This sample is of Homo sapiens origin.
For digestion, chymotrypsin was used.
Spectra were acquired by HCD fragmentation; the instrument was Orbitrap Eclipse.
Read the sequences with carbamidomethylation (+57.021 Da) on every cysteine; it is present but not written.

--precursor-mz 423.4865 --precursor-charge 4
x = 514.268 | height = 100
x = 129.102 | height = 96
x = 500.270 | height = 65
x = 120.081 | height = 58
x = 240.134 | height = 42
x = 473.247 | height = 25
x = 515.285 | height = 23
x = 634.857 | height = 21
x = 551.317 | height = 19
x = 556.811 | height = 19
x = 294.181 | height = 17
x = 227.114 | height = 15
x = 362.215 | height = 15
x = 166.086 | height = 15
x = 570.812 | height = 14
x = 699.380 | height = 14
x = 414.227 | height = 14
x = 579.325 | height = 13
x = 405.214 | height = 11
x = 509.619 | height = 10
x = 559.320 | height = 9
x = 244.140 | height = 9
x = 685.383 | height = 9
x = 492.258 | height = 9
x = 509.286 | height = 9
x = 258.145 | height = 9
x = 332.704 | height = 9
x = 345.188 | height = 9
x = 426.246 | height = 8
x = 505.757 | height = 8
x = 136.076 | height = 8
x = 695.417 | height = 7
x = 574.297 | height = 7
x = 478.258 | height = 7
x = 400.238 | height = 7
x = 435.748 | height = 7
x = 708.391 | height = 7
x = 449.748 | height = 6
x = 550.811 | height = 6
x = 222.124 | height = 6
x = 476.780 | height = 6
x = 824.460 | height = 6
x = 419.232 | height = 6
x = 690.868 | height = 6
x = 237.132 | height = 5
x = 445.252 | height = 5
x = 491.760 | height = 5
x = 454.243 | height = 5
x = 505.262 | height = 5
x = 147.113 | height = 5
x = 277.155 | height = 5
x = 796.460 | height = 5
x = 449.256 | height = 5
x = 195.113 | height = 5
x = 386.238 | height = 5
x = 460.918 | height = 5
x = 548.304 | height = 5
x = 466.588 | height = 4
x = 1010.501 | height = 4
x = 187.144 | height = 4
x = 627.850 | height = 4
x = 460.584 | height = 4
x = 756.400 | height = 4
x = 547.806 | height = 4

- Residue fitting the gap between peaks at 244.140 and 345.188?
  Here the gap is 101.048, a match for threonine (T) with its residue mass of 101.048.

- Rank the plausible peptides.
  - SRTQTPRAELKEKF - 99%

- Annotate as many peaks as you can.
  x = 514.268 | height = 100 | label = b9++
x = 129.102 | height = 96 | label = n/a
x = 500.270 | height = 65 | label = int. ELKE
x = 120.081 | height = 58 | label = imm F
x = 240.134 | height = 42 | label = int. KE-H2O
x = 473.247 | height = 25 | label = b4+
x = 515.285 | height = 23 | label = n/a
x = 634.857 | height = 21 | label = b11++
x = 551.317 | height = 19 | label = y4+
x = 556.811 | height = 19 | label = n/a
x = 294.181 | height = 17 | label = y2+
x = 227.114 | height = 15 | label = b2-NH3+
x = 362.215 | height = 15 | label = n/a
x = 166.086 | height = 15 | label = y1+
x = 570.812 | height = 14 | label = b10++
x = 699.380 | height = 14 | label = b12++
x = 414.227 | height = 14 | label = b7++
x = 579.325 | height = 13 | label = n/a
x = 405.214 | height = 11 | label = y3-H2O+
x = 509.619 | height = 10 | label = b13+++ isotope
x = 559.320 | height = 9 | label = y9++
x = 244.140 | height = 9 | label = b2+
x = 685.383 | height = 9 | label = n/a
x = 492.258 | height = 9 | label = n/a
x = 509.286 | height = 9 | label = b13+++
x = 258.145 | height = 9 | label = int. KE
x = 332.704 | height = 9 | label = y5++
x = 345.188 | height = 9 | label = b3+
x = 426.246 | height = 8 | label = int. TPRA
x = 505.757 | height = 8 | label = b9-NH3++
x = 136.076 | height = 8 | label = n/a
x = 695.417 | height = 7 | label = int. PRAELK
x = 574.297 | height = 7 | label = b5+
x = 478.258 | height = 7 | label = n/a
x = 400.238 | height = 7 | label = n/a
x = 435.748 | height = 7 | label = n/a
x = 708.391 | height = 7 | label = n/a
x = 449.748 | height = 6 | label = b8++
x = 550.811 | height = 6 | label = y9-NH3++
x = 222.124 | height = 6 | label = n/a
x = 476.780 | height = 6 | label = n/a
x = 824.460 | height = 6 | label = n/a
x = 419.232 | height = 6 | label = precursor-NH3++++
x = 690.868 | height = 6 | label = b12-NH3++
x = 237.132 | height = 5 | label = n/a
x = 445.252 | height = 5 | label = a4+
x = 491.760 | height = 5 | label = n/a
x = 454.243 | height = 5 | label = int. PRAE
x = 505.262 | height = 5 | label = b9-H2O++
x = 147.113 | height = 5 | label = n/a
x = 277.155 | height = 5 | label = y2-NH3+
x = 796.460 | height = 5 | label = n/a
x = 449.256 | height = 5 | label = n/a
x = 195.113 | height = 5 | label = n/a
x = 386.238 | height = 5 | label = int. KEK
x = 460.918 | height = 5 | label = n/a
x = 548.304 | height = 5 | label = n/a
x = 466.588 | height = 4 | label = b12+++
x = 1010.501 | height = 4 | label = b9-NH3+
x = 187.144 | height = 4 | label = n/a
x = 627.850 | height = 4 | label = n/a
x = 460.584 | height = 4 | label = n/a
x = 756.400 | height = 4 | label = n/a
x = 547.806 | height = 4 | label = n/a

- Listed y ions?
  y1, y2, y4, y5 and y9.

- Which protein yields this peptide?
  Prostaglandin-H2 D-isomerase (PTGDS, P41222), residues 150 to 163.

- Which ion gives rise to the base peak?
  Identity of m/z 514.268: b9++ - the first 9 residues (SRTQTPRAE), charge 2+.

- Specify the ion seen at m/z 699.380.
  m/z 699.380, ion b12++, the first 12 residues (SRTQTPRAELKE), charge 2+.